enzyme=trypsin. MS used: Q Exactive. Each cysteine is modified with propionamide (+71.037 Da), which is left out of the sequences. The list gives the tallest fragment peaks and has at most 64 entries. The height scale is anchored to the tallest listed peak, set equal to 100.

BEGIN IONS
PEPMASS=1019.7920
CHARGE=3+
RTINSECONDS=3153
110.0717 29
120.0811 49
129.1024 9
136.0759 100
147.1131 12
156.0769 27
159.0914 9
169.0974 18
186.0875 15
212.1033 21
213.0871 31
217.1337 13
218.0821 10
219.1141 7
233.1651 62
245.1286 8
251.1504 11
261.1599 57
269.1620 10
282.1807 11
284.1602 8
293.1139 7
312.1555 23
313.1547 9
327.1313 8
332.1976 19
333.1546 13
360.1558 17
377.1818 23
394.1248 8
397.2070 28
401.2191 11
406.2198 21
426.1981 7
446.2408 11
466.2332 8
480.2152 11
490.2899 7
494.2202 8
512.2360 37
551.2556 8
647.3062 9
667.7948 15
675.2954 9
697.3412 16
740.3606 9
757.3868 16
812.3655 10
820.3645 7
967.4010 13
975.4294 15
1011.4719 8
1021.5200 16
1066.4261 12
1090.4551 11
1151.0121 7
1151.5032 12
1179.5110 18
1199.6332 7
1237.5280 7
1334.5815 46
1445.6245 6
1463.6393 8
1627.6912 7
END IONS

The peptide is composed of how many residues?
It has 25 residues.

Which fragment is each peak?
156.0769 is y1 | 269.1620 is y2 | 406.2198 is y3 | 697.3412 is y5 | 812.3655 is y6 | 975.4294 is y7 | 1090.4551 is y8 | 1237.5280 is y9 | 1334.5815 is y10 | 667.7948 is y10++ | 261.1599 is b2 | 332.1976 is b3 | 446.2408 is b4 | 757.3868 is b7 | 251.1504 is y2-H2O | 1445.6245 is y11-H2O | 740.3606 is b7-NH3 | 233.1651 is a2 | 169.0974 is internal PA | 186.0875 is internal AN | 212.1033 is internal NP | 213.0871 is internal PD | 217.1337 is internal PF-CO | 219.1141 is internal FA | 245.1286 is internal PF | 282.1807 is internal PAL | 293.1139 is internal YE | 312.1555 is internal PDV | 327.1313 is internal YY | 333.1546 is internal FAN | 360.1558 is internal PFD | 394.1248 is internal DDY | 397.2070 is internal PALD | 426.1981 is internal NPDV | 512.2360 is internal PALDD | 675.2954 is internal PALDDY | 110.0717 is immonium H | 120.0811 is immonium F | 136.0759 is immonium Y

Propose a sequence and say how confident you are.
IFANPDVPALDDYYEPFDYDYQHLH
Confidence in the match: confident, 99%

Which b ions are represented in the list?
b2, b3, b4 and b7.

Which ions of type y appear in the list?
y1, y2, y3, y5, y6, y7, y8, y9 and y10.